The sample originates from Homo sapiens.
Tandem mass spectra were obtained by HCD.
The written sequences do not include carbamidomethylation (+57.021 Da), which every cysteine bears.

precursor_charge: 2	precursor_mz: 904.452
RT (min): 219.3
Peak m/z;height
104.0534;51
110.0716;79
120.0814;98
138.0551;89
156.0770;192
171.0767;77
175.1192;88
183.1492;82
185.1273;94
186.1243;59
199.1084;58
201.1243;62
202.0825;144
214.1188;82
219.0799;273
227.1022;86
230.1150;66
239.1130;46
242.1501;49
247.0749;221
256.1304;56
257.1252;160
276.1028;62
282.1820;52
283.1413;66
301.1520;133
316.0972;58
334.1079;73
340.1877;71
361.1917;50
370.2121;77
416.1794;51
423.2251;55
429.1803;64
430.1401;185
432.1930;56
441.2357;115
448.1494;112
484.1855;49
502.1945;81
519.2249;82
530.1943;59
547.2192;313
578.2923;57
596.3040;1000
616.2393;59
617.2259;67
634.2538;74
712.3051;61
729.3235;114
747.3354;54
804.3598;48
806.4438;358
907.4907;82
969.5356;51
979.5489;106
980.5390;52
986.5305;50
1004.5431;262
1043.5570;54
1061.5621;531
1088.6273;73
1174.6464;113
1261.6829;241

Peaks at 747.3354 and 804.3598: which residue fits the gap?
Taking the difference yields 57.0244, in agreement with glycine (G), residue mass 57.0215.

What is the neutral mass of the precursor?
1806.889 Da, obtained as 2 × (m/z − 1.00728).

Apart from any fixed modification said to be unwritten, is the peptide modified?
Nope.

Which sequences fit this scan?
DMSNVSLGPTPIPELTH
Confidence: 99%

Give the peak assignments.
156.0770 (y1) | 257.1252 (y2) | 370.2121 (y3) | 596.3040 (y5) | 806.4438 (y7) | 907.4907 (y8) | 1004.5431 (y9) | 1061.5621 (y10) | 1174.6464 (y11) | 1261.6829 (y12) | 247.0749 (b2) | 334.1079 (b3) | 448.1494 (b4) | 547.2192 (b5) | 634.2538 (b6) | 747.3354 (b7) | 804.3598 (b8) | 239.1130 (y2-H2O) | 578.2923 (y5-H2O) | 986.5305 (y9-H2O) | 1043.5570 (y10-H2O) | 316.0972 (b3-H2O) | 430.1401 (b4-H2O) | 530.1943 (b5-NH3) | 616.2393 (b6-H2O) | 617.2259 (b6-NH3) | 729.3235 (b7-H2O) | 219.0799 (a2) | 519.2249 (a5) | 186.1243 (int. NV-CO) | 199.1084 (int. PT) | 201.1243 (int. SL) | 202.0825 (int. SN) | 214.1188 (int. NV) | 227.1022 (int. PE) | 256.1304 (int. GPT) | 283.1413 (int. SNV-H2O) | 301.1520 (int. SNV) | 340.1877 (int. IPE) | 432.1930 (int. MSNV) | 441.2357 (int. PELT) | 104.0534 (imm M) | 110.0716 (imm H)

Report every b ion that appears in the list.
b2, b3, b4, b5, b6, b7 and b8.

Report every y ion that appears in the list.
y1, y2, y3, y5, y7, y8, y9, y10, y11 and y12.

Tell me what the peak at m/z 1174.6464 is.
m/z 1174.6464 corresponds to y11, i.e. the last 11 residues (LGPTPIPELTH), charge 1+.